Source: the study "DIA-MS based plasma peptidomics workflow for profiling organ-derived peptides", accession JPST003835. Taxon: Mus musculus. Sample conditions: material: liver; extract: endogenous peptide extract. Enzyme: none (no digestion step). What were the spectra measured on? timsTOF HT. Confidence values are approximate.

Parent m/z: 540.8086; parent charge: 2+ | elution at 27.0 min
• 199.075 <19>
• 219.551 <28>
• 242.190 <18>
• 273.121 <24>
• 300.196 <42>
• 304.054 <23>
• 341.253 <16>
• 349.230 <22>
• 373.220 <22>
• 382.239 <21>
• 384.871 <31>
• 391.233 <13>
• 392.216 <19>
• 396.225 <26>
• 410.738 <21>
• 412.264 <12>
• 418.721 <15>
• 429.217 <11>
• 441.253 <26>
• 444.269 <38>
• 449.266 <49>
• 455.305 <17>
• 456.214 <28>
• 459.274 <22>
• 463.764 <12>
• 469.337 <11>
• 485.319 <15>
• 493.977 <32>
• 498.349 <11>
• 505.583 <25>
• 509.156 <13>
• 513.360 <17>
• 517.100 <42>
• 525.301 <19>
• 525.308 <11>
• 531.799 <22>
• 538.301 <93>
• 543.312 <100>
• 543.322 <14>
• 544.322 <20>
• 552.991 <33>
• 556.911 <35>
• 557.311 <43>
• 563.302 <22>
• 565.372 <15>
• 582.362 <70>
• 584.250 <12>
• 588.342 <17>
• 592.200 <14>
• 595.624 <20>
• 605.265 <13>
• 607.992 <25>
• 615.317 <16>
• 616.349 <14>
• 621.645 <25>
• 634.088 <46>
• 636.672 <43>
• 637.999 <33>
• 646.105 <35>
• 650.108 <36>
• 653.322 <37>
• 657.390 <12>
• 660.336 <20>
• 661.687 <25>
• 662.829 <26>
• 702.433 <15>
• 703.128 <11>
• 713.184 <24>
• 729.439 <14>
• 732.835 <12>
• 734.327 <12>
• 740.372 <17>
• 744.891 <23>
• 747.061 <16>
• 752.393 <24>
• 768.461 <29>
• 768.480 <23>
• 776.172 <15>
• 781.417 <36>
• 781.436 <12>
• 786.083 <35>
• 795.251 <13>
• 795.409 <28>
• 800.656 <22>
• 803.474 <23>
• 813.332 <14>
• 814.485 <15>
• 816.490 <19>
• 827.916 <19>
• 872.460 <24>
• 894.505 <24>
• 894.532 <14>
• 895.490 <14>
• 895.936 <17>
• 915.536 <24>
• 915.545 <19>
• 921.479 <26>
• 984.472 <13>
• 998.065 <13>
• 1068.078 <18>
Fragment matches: b3 at 300.20, internal VLK at 341.25, internal PKF at 373.22, y3 at 441.25, b8-18(2+) at 449.27, b5-18 at 525.30, prec-18(2+) at 531.80, y4 at 538.30, b5 at 543.31, y5 at 653.32, b7 at 768.46, y6 at 781.42, y7 at 894.51, b8 at 915.54
Matches:
* SVLKDPKFF | 99%
Modifications: none
Monoisotopic mass: 1079.6015 Da
Backbone bonds with an ion: 7 of 8
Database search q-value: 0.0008
Order not fixed by the main ion series: S1-V2